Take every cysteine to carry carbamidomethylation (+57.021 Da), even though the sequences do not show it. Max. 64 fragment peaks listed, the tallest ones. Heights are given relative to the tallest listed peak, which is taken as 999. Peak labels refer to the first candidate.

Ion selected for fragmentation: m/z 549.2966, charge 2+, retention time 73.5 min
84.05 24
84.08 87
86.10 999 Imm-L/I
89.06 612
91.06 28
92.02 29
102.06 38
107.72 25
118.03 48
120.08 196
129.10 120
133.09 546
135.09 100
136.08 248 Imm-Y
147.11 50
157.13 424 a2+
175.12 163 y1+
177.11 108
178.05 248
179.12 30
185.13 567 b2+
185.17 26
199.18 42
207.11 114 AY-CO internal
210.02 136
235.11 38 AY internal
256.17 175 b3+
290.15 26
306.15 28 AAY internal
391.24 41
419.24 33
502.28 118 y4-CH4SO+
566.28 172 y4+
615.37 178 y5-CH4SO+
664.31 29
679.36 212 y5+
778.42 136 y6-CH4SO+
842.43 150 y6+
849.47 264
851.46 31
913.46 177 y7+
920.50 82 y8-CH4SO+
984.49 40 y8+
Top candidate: LAAYLM(ox)LMR (likely, 70%) / LAAYLMLM(ox)R (long shot, 25%)
Protein: Apolipoprotein B-100 (APOB, P04114) | Position in protein: 559-567 | Taxon: Homo sapiens | Neutral mass: 1096.579 Da

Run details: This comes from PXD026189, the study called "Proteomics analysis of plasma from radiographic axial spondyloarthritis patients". Biological source: Homo sapiens. The protein sample was treated with trypsin for digestion. Instrument for these spectra: Q Exactive HF.